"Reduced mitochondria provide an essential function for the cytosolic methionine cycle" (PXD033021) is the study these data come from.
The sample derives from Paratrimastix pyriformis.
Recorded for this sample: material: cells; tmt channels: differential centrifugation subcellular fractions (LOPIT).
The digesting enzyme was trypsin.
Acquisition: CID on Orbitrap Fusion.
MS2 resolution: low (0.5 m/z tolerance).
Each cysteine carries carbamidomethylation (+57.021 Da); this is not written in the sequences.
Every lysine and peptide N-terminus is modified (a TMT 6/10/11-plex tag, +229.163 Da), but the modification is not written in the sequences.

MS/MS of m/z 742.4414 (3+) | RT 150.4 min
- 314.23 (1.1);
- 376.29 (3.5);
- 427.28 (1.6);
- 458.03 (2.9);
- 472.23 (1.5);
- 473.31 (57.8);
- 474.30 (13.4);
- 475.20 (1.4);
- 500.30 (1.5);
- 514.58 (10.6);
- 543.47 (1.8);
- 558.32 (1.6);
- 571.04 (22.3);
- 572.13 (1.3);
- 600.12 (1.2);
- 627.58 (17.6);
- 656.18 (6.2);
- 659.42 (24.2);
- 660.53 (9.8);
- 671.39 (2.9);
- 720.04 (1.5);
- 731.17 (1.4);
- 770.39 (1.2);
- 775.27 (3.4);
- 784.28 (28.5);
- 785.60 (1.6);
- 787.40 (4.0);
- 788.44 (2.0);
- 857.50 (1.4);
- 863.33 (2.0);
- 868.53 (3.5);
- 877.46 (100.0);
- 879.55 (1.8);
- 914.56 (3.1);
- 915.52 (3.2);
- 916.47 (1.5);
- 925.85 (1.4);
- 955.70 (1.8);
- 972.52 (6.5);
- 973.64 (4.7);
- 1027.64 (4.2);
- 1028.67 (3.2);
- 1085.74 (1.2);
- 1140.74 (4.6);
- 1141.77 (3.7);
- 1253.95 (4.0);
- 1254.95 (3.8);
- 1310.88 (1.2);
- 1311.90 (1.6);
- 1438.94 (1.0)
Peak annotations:
y1	376.29
y2	473.31
y3	659.42
y4	787.40
y5	915.52
y6	972.52
b4	558.32
b5	671.39
b7	857.50
b8	914.56
b8^2	458.03
b9	1027.64
b9^2	514.58
b10	1140.74
b10^2	571.04
b11	1253.95
b11^2	627.58
b14^2	784.28
b15^2	877.46
y2 iso1	474.30
y3 iso1	660.53
y4 iso1	788.44
y5 iso1	916.47
y6 iso1	973.64
b9 iso1	1028.67
b10 iso1	1141.77
b11 iso1	1254.95
Peptide: SAGLLADGLLLGQQWPK
Confidence: high
Chemical formula: C97[13C]8H171N23[15N]2O27
Calculated mass: 2224.2985 Da
Mass error: +1.7 ppm
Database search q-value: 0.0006
Protein: Narbonolide/10-deoxymethynolide synthase PikA1 (PAPYR_8948, A0ABQ8U9J5)
Neutral mass: 2224.302 Da
Cleavage: one end was not made by the enzyme